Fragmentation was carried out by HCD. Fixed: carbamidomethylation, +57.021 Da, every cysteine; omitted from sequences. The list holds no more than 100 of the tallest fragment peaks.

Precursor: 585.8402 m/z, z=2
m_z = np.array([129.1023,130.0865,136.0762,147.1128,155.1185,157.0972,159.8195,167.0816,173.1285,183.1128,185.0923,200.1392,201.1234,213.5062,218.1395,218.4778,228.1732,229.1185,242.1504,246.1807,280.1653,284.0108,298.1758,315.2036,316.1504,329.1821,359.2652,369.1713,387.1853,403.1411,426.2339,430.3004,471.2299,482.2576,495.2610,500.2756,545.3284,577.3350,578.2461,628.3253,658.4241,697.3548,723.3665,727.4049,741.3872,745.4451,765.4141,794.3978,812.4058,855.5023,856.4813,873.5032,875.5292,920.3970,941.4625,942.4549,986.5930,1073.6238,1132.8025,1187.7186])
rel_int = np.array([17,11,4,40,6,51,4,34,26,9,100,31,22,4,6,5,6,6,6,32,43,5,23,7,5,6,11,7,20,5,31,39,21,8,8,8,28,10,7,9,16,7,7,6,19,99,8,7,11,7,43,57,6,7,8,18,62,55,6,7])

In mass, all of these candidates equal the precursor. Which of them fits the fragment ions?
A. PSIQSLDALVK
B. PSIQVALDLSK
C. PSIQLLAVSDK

Chosen: A (PSIQSLDALVK). b and y ions that find a matching peak: 13 for A, 8 for B and 8 for C.

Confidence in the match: 99%
Peak labels:
mz,ion
129.1023,y1-H2O
130.0865,y1-NH3
147.1128,y1
157.0972,a2
167.0816,b2-H2O
173.1285,int(SI-CO)
183.1128,int(SI-H2O)
185.0923,b2
201.1234,int(SI)
229.1185,int(LD)
242.1504,int(IQ)
246.1807,y2
280.1653,b3-H2O
298.1758,b3
316.1504,int(SLD)
329.1821,int(SIQ)
359.2652,y3
387.1853,int(SLDA)
426.2339,b4
430.3004,y4
495.2610,b5-H2O
545.3284,y5
723.3665,b7-H2O
745.4451,y7
794.3978,b8-H2O
812.4058,b8
855.5023,y8-H2O
856.4813,y8-NH3
873.5032,y8
986.5930,y9
1073.6238,y10